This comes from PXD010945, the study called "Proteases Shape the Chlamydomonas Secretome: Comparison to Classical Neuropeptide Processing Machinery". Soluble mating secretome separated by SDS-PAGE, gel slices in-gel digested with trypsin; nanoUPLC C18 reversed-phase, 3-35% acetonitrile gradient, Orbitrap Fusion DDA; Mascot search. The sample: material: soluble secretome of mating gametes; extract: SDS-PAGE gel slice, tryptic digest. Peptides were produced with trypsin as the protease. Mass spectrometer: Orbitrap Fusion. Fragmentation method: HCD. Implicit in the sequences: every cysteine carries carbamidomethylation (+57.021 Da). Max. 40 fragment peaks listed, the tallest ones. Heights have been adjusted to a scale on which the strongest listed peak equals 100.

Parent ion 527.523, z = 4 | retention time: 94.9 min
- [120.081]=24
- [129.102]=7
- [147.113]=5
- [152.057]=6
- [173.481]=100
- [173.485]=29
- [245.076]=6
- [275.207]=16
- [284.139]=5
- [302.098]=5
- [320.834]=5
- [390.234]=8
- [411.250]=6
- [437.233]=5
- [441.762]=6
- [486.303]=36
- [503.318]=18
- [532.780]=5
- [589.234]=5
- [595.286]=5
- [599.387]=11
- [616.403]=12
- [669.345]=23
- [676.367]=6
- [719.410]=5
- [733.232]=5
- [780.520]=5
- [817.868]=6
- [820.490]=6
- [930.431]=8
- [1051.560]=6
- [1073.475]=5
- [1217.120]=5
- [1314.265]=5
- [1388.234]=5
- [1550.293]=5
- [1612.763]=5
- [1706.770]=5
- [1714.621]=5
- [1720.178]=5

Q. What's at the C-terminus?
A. Residue: lysine (K).

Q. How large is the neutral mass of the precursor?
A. 2106.063 Da [(m/z − 1.00728) × 4].

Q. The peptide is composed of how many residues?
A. The peptide has 19 residues.

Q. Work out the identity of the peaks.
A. 120.08 [Imm-F] | 669.35 [y18+++] | 503.32 [y4] | 275.21 [y2] | 616.40 [y5] | 390.23 [y3] | 930.43 [b9] | 129.10 [y1-H2O] | 820.49 [y7] | 147.11 [y1] | 302.10 [internal-DEG] | 532.78 [y9++]

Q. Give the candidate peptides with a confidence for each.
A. TGGTLHESFLDEGFILDKK (high, 99%)

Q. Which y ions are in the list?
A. y1, y2, y3, y4, y5, y7, y9 and y18.

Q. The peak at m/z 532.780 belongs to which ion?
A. Ion: y9++. m/z: 532.780. Corresponds to the last 9 residues (DEGFILDKK), charge 2+.